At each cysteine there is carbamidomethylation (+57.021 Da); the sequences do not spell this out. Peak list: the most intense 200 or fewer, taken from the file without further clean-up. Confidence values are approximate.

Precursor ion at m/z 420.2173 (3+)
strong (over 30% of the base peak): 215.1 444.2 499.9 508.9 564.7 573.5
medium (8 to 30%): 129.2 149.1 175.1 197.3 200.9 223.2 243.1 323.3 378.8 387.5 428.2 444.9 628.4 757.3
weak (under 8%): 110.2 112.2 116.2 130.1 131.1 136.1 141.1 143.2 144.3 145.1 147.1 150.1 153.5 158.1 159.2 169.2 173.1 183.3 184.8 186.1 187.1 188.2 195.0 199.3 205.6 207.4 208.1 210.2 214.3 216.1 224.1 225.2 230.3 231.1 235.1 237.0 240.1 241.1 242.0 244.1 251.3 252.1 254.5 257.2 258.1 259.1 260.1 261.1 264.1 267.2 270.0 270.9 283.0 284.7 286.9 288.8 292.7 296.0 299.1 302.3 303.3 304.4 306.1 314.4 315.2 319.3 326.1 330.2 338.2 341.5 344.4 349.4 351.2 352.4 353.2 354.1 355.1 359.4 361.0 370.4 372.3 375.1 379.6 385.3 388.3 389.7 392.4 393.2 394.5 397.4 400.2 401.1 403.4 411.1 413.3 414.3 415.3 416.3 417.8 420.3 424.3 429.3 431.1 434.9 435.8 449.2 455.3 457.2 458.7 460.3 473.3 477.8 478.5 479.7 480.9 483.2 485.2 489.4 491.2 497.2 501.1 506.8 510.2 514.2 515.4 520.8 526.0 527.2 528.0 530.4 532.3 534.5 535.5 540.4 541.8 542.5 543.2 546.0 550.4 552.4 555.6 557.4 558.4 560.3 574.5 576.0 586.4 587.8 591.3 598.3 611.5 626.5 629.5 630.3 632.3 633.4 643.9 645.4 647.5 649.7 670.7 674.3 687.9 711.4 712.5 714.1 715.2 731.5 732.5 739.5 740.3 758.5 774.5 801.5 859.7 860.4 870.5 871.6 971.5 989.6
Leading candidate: IEELEAENRR, 99%
Elemental formula: C51H87N17O20 | Theoretical neutral mass: 1257.6313 Da | Error: -1.0 ppm | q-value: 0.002
Interpreted peaks:
175.1: y1
223.2: y3²⁺
323.3: y5²⁺
387.5: y6²⁺
444.2: y7²⁺
508.9: y8²⁺
573.5: y9²⁺
243.1: b2
428.2: y3-NH3
757.3: y6-NH3
378.8: y6-H2O²⁺
499.9: y8-H2O²⁺
215.1: a2
429.3: y3-NH3 isotope
758.5: y6-NH3 isotope

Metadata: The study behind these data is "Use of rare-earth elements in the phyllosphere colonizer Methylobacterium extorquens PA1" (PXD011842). The specimen is from Methylorubrum extorquens PA1. Experimental condition: strain: PA1; material: bacterial cells. Digestion: trypsin. The peptide ions were fragmented by HCD; the mass spectrometer was Orbitrap Fusion. The fragment scans are low resolution (about ±0.5 m/z).